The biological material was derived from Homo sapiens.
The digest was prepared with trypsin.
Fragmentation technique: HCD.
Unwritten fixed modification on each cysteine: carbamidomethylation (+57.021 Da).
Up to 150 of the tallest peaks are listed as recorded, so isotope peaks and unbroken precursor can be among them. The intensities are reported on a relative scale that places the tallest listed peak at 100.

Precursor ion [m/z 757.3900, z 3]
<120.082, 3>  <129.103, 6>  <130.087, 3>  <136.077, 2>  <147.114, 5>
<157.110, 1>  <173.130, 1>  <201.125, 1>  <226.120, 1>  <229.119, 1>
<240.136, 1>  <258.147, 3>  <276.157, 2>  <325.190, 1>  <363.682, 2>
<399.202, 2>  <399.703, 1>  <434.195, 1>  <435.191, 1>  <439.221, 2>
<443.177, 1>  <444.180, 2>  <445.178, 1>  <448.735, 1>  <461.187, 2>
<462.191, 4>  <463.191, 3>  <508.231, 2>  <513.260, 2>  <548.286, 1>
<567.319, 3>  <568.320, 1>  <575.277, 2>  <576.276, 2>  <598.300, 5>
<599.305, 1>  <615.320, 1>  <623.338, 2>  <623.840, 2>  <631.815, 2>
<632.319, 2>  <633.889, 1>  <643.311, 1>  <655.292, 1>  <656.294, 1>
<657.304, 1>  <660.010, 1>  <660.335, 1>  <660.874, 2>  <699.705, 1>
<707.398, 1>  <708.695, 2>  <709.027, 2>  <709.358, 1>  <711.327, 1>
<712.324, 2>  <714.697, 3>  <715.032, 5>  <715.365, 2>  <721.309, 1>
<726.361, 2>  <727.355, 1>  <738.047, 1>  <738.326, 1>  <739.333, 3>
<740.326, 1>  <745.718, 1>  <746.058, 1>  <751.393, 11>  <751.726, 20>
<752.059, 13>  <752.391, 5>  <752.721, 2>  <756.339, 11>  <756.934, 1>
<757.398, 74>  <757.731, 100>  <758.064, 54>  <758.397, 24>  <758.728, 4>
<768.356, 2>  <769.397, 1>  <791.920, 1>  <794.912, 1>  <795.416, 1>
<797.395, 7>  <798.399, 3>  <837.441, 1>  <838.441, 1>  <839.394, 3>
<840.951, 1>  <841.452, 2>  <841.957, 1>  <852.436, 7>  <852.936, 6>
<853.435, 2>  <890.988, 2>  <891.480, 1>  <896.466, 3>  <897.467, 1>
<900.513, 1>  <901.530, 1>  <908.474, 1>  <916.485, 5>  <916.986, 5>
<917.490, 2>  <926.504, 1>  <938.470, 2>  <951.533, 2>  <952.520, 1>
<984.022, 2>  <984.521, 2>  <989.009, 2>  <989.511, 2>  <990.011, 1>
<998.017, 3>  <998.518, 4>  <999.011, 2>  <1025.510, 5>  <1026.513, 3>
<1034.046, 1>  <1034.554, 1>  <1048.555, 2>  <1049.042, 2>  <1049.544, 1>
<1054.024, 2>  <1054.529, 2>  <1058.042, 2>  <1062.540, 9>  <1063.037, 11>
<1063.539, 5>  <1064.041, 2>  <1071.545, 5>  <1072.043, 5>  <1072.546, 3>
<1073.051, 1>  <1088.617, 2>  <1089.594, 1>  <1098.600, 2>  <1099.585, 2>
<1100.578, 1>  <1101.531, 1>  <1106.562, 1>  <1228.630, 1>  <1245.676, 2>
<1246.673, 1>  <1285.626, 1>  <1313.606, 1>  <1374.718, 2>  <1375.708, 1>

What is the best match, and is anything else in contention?
RPQTDQAVEFFIRDKYEK (99%)

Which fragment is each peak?
120.082 is imm. F | 129.103 is y1-18 | 130.087 is y1-17 | 136.077 is imm. Y | 147.114 is y1 | 201.125 is VE-28 internal | 226.120 is PQ internal | 229.119 is VE internal | 258.147 is y2-18 | 276.157 is y2 | 363.682 is b6^2+ | 399.202 is b7^2+ | 399.703 is b7^2+ iso1 | 439.221 is y3 | 448.735 is b8^2+ | 513.260 is b9^2+ | 567.319 is y4 | 568.320 is y4 iso1 | 598.300 is b5 | 599.305 is b5 iso1 | 623.338 is y9^2+ | 623.840 is y9^2+ iso1 | 660.335 is b11^2+ | 726.361 is b6 | 751.393 is precursor-18^3+ | 751.726 is precursor-17^3+ | 752.059 is precursor-17^3+ iso1 | 752.391 is precursor-17^3+ iso2 | 752.721 is precursor-17^3+ iso3 | 757.398 is precursor^3+ | 757.731 is precursor^3+ iso1 | 758.064 is precursor^3+ iso2 | 758.397 is precursor^3+ iso3 | 769.397 is a7 | 797.395 is b7 | 798.399 is b7 iso1 | 838.441 is y6 | 852.436 is b14^2+ | 852.936 is b14^2+ iso1 | 853.435 is b14^2+ iso2 | 896.466 is b8 | 897.467 is b8 iso1 | 916.485 is b15^2+ | 916.986 is b15^2+ iso1 | 917.490 is b15^2+ iso2 | 951.533 is y7 | 989.009 is b16-18^2+ | 989.511 is b16-18^2+ iso1 | 990.011 is b16-18^2+ iso2 | 998.017 is b16^2+ | 998.518 is b16^2+ iso1 | 1025.510 is b9 | 1026.513 is b9 iso1 | 1054.024 is b17-17^2+ | 1054.529 is b17-17^2+ iso1 | 1062.540 is b17^2+ | 1063.037 is b17^2+ iso1 | 1063.539 is b17^2+ iso2 | 1064.041 is b17^2+ iso3 | 1098.600 is y8 | 1245.676 is y9 | 1246.673 is y9 iso1 | 1374.718 is y10

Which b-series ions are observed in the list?
b5, b6, b7, b8, b9, b11, b14, b15, b16 and b17.